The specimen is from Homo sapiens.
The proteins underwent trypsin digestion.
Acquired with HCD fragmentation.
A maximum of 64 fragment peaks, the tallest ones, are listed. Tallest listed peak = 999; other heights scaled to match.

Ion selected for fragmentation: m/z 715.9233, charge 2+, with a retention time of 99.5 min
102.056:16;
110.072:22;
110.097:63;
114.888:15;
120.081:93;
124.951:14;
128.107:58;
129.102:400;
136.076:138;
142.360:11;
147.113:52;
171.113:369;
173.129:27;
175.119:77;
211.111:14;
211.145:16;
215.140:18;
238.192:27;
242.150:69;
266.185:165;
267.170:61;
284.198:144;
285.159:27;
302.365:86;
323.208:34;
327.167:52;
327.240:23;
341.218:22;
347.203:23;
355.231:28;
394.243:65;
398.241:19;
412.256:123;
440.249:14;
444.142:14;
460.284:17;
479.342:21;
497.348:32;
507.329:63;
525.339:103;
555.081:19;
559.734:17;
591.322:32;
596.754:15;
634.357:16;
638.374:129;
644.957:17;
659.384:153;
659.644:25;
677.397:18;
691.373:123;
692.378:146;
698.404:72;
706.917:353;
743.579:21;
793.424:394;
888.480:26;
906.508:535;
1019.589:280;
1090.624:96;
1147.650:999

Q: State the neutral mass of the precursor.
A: 1429.832 Da; that is (m/z − 1.00728) times 2.

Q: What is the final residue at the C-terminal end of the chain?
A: Arginine (R).

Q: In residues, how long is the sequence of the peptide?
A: 13 residues long.

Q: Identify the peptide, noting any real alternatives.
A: [+42.0106]-LKGAILTTMLATR, 99%

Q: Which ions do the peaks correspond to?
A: {"175.119": "y1", "347.203": "y3", "460.284": "y4", "591.322": "y5", "692.378": "y6", "793.424": "y7", "906.508": "y8", "1019.589": "y9", "1090.624": "y10", "1147.650": "y11", "638.374": "y12^2", "284.198": "b2", "341.218": "b3", "412.256": "b4", "525.339": "b5", "888.480": "y8-18", "266.185": "b2-18", "267.170": "b2-17", "323.208": "b3-18", "394.243": "b4-18", "507.329": "b5-18", "128.107": "a1", "497.348": "a5", "706.917": "precursor-18^2", "215.140": "int(LT)", "242.150": "int(GAI)", "355.231": "int(GAIL)"}

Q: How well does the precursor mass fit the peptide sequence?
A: The calculated m/z comes out at 715.9236, for an error of -0.4 ppm.

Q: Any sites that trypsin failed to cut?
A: 1, located after K2.

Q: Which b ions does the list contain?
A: b2, b3, b4 and b5.